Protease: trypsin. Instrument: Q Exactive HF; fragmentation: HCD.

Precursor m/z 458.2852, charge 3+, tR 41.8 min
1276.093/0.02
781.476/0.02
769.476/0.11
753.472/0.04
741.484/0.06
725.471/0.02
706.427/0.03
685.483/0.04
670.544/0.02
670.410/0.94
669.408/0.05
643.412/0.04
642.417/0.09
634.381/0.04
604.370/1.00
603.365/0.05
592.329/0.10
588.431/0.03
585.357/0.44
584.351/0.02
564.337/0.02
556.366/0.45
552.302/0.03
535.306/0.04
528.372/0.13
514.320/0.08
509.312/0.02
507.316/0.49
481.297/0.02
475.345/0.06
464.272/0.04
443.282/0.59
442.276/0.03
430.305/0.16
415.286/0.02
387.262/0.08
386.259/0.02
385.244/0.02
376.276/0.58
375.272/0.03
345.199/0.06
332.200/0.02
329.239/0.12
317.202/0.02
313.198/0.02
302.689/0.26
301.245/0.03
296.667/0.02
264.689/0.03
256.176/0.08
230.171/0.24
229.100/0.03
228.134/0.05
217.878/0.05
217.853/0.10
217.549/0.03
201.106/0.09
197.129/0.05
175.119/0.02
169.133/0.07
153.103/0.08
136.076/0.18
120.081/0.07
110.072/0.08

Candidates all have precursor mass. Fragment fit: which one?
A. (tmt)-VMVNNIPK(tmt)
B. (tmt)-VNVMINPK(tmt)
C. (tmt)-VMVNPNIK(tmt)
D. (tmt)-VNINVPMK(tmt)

Choice D, (tmt)-VNINVPMK(tmt). Number of matched b and y ions: 2 for A, 3 for B, 2 for C and 9 for D.

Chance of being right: 99%
What each peak is: int. VP-CO 169.133 | int. VP 197.129 | int. PM-CO 201.106 | int. NI 228.134 | int. PM 229.100 | cleaved tag 230.171 | a_1 301.245 | y_3++ 302.689 | b_1 329.239 | y_1 376.276 | a_2 415.286 | b_2 443.282 | y_2 507.316 | a_3 528.372 | b_3 556.366 | y_3 604.370 | a_4 642.417 | b_4 670.410 | a_5 741.484 | b_5 769.476